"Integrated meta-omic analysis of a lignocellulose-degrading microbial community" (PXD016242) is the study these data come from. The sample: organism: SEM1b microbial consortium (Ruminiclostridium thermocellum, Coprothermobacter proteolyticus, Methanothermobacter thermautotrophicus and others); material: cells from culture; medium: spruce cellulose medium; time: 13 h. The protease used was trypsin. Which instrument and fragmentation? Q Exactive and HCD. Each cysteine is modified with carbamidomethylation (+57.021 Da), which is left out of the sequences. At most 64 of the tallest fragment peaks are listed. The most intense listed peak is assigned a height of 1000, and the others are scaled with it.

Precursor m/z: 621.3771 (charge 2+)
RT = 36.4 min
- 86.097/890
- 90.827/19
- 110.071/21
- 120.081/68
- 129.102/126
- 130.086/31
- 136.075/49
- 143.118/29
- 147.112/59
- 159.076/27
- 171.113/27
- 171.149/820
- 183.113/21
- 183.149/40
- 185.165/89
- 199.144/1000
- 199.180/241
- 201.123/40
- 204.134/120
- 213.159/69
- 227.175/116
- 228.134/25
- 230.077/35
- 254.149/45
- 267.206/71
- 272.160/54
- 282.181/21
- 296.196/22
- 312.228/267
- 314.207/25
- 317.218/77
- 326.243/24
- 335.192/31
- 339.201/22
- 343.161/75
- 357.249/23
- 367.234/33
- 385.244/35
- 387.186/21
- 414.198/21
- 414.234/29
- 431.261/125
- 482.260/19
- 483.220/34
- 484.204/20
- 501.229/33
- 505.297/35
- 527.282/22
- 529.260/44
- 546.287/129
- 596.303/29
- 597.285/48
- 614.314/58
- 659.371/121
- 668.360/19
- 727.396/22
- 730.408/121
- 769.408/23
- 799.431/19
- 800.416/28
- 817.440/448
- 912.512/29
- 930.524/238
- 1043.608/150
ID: VVILSAIDNLGK - 99%
Modified residues: none
Molecular formula: C56H100N14O17
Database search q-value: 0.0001
Species: Acetivibrio thermocellus
Precursor neutral mass: 1240.740 Da
Order not fixed by the main ion series: none
Fragment assignments:
y1	147.112
y2	204.134
y3	317.218
y4	431.261
y5	546.287
y6	659.371
y7	730.408
y8	817.440
y9	930.524
y10	1043.608
b2	199.144
b3	312.228
y1-H2O	129.102
y1-NH3	130.086
y4-NH3	414.234
y5-NH3	529.260
y8-H2O	799.431
y8-NH3	800.416
y9-H2O	912.512
a2	171.149
LG-CO internal	143.118
SA internal	159.076
LG internal	171.113
LS-H2O internal	183.113
VI-CO internal	185.165
IL-CO internal	199.180
LS internal	201.123
VI internal	213.159
IL internal	227.175
NL internal	228.134
DN internal	230.077
LSA-H2O internal	254.149
LSA internal	272.160
ILS-H2O internal	296.196
ILS internal	314.207
VIL internal	326.243
IDN internal	343.161
ILSA internal	385.244
SAID internal	387.186
AIDN internal	414.198
immonium L/I	86.097